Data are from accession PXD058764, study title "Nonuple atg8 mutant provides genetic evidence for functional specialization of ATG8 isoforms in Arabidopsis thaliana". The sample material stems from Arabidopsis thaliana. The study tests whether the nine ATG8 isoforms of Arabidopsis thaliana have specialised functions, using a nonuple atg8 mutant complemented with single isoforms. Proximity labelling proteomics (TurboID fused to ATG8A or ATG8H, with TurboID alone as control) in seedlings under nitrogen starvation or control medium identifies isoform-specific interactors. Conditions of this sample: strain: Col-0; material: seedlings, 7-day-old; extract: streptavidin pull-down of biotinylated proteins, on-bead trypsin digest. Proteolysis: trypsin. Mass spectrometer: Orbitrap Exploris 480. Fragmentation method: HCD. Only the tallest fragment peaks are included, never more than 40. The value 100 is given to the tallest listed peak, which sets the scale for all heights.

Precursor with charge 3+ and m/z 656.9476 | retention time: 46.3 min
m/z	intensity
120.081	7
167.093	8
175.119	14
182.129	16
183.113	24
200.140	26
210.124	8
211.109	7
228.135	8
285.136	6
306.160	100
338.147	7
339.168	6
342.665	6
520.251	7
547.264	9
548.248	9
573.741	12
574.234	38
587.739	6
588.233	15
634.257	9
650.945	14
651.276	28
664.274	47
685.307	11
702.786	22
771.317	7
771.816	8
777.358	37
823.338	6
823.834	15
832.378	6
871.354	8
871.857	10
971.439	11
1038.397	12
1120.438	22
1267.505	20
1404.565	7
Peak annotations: y1 +R 175.119 | y2 +M 306.160 | y5 +NED 664.274 | y6 +I 777.358 | y8 +GH 971.439 | y9 +C[+45.9877] 1120.438 | y10 +F 1267.505 | y10^2+ 634.257 | y11 +H 1404.565 | y11^2+ 702.786 | y12^2+ +H 771.317 | y14^2+ +EA 871.354 | b2 +QV 228.135 | b2-18 210.124 | b2-17 211.109 | b3-18 339.168 | b5-18 547.264 | b5-17 548.248 | b6-17 685.307 | b6-18^2+ 342.665 | b7-17 832.378 | b9-17 1038.397 | b10-18^2+ 587.739 | b10-17^2+ 588.233 | b14-18^2+ 823.338 | b14-17^2+ 823.834 | a2 200.140 | prec-18^3+ 650.945 | prec-17^3+ 651.276 | int HF 285.136 | int EAH 338.147 | imm F 120.081 | y12^2+ 13C 771.816 | y14^2+ 13C 871.857
Proposed sequence: QVEAHHFC[+45.9877]GHINEDMR
Estimated probability: 0.99
Not ruled out: nothing close
PTMs: methylthio (MMTS) blocking on C8 | Share of listed intensity explained: 84% | Bonds covered: 10 of 15 | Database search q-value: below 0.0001 | Observed mass: 1967.821 Da | Residues the ladder does not order: Q1-V2, E3-A4, G9-H10, N12-D14